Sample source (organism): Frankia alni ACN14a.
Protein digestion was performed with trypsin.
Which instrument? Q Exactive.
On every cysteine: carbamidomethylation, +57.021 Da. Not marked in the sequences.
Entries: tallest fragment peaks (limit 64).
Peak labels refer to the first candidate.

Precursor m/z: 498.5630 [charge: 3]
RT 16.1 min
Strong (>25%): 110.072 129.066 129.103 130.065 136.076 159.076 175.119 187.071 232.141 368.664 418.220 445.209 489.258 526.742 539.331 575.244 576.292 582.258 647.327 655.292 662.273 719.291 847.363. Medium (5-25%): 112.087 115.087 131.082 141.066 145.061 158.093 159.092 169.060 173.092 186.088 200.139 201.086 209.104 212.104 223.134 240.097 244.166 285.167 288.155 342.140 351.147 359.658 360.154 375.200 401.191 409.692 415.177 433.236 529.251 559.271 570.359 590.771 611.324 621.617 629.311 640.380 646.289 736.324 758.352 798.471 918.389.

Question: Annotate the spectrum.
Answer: Imm-R-NH3 (112.087), internal AS-CO (131.082), internal AS-H2O (141.066), internal SG (145.061), y1-NH3 (158.093), internal AS (159.076), Imm-W (159.092), y1 (175.119), internal GQ (186.088), y2 (232.141), b3-NH3 (342.140), b7-H2O++ (351.147), b7++ (360.154), y3-NH3 (401.191), b8-H2O++ (415.177), y3 (418.220), y4 (489.258), y5-NH3 (559.271), b5 (575.244), y5 (576.292), y6-H2O (629.311), y6 (647.327), b6 (662.273), b7 (719.291), y7-NH3 (758.352), b8 (847.363), b9 (918.389)

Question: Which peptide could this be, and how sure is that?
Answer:
#1 SDRSESGQASAWGR (0.99)

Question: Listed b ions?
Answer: b5, b6, b7, b8 and b9.

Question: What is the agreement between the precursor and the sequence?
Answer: The mass error is +1.1 ppm, as the calculated m/z is 498.5624.